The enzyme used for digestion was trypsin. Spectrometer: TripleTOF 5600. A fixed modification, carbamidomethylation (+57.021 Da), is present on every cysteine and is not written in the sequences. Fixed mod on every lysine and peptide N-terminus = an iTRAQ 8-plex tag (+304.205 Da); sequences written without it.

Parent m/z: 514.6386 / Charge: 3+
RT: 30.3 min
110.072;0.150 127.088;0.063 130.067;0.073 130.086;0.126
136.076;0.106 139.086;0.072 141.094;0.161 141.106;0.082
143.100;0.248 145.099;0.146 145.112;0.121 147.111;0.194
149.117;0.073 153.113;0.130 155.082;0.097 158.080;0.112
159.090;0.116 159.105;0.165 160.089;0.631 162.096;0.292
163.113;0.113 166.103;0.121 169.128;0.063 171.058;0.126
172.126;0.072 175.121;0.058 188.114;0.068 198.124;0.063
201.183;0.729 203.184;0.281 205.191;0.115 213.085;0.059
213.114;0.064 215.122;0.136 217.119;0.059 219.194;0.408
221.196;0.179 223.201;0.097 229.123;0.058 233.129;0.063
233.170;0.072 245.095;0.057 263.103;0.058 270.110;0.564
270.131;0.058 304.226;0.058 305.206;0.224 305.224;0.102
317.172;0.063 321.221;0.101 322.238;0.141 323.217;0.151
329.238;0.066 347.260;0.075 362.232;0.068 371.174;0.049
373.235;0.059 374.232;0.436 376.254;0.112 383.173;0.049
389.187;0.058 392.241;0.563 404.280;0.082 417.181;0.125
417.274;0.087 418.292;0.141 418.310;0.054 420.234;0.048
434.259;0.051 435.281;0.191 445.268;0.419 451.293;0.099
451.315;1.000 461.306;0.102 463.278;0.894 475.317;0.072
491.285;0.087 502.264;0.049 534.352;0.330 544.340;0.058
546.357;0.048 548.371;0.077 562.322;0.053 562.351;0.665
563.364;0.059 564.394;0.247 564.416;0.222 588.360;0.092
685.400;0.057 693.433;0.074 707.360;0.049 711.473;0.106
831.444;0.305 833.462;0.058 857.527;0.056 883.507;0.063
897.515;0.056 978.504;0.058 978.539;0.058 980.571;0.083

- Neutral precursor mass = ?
  Neutral mass: 1540.894 Da; formula: (m/z − 1.00728) × 3.

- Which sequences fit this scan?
  SAVPGDFLK
Confidence: high
Other candidates: none

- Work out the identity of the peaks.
  451.32: y1, 564.39: y2, 711.47: y3, 883.51: y5, 980.57: y6, 392.24: b1, 463.28: b2, 562.35: b3, 831.44: b6, 978.50: b7, 445.27: b2-H2O, 544.34: b3-H2O, 435.28: a2, 534.35: a3

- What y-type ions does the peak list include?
  y1, y2, y3, y5 and y6.

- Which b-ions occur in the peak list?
  b1, b2, b3, b6 and b7.

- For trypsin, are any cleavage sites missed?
  There are none.

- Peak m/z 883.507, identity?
  The ion observed at m/z 883.507 is y5. It represents the last 5 residues (GDFLK), charge 1+.